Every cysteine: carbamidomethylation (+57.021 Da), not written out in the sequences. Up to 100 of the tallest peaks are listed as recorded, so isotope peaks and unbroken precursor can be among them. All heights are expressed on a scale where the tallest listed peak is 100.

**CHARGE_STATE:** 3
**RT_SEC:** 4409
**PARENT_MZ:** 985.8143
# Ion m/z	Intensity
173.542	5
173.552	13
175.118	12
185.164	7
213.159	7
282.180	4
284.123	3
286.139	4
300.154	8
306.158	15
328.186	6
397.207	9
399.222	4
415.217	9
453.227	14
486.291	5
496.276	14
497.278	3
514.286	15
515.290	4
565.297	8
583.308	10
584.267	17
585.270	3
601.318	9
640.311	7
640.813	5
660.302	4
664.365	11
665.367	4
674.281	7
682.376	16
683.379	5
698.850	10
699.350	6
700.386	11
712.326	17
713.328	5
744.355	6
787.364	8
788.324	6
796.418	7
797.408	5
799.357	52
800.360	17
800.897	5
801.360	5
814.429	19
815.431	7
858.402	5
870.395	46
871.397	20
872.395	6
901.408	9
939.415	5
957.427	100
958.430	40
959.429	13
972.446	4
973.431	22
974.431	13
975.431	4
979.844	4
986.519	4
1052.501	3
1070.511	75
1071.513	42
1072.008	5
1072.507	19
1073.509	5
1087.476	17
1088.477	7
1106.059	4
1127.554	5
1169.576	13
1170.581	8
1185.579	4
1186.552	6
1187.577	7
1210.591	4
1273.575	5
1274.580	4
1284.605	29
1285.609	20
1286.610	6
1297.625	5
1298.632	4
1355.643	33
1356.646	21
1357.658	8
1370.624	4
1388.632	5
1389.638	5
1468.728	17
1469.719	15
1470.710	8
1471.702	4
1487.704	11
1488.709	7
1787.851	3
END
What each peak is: 957.427 is y8; 1070.511 is y9; 799.357 is y6; 870.395 is y7; 1071.513 is y9 13C; 958.430 is y8 13C; 1355.643 is y12; 1284.605 is y11; 1356.646 is y12 13C; 1285.609 is y11 13C; 871.397 is y7 13C; 1072.507 is y9 13C2; 814.429 is b8; 800.360 is y6 13C; 712.326 is y5; 1468.728 is y13; 584.267 is y4; 682.376 is b7-H2O; 514.286 is b5; 306.158 is y2; 1469.719 is y13 13C; 496.276 is b5-H2O; 453.227 is y3; 1169.576 is y10; 959.429 is y8 13C2; 175.118 is y1; 1487.704 is b14; 700.386 is b7; 583.308 is b6-H2O; 415.217 is b4; 601.318 is b6; 397.207 is b4-H2O; 1357.658 is y12 13C2; 1470.710 is y13 13C2; 300.154 is internal IAD; 1170.581 is y10 13C; 213.159 is b2; 674.281 is internal PSETCV; 1488.709 is b14 13C; 796.418 is b8-H2O; 815.431 is b8 13C; 185.164 is a2; 1286.610 is y11 13C2; 872.395 is y7 13C2; 328.186 is b3; 1073.509 is y9 13C3; 486.291 is a5; 801.360 is y6 13C2; 939.415 is y8-H2O; 1388.632 is b13; 713.328 is y5 13C; 1127.554 is b11; 797.408 is b8-NH3; 1389.638 is b13 13C; 683.379 is b7-H2O 13C; 399.222 is internal VIAD; 1370.624 is b13-H2O; 286.139 is internal ADV; 515.290 is b5 13C; 1210.591 is b12-H2O; 1471.702 is y13 13C3; 284.123 is y4-NH3(2+); 497.278 is b5-H2O 13C; 1052.501 is y9-H2O; 585.270 is y4 13C
Leading candidate: LVDSVSVNPSETCVIADVLSASQMFMR 0.99
Modified residues: only the fixed ones
Formula: C125H207N33O43S3
Intensity explained: 80%
Cleavages seen: 22 of 26
Neutral mass: 2954.421 Da

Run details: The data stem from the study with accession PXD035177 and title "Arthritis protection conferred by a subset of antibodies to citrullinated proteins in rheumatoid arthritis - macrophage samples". The specimen is from Mus musculus. The sample was digested using trypsin. Spectra were recorded on Orbitrap Fusion Lumos using HCD fragmentation.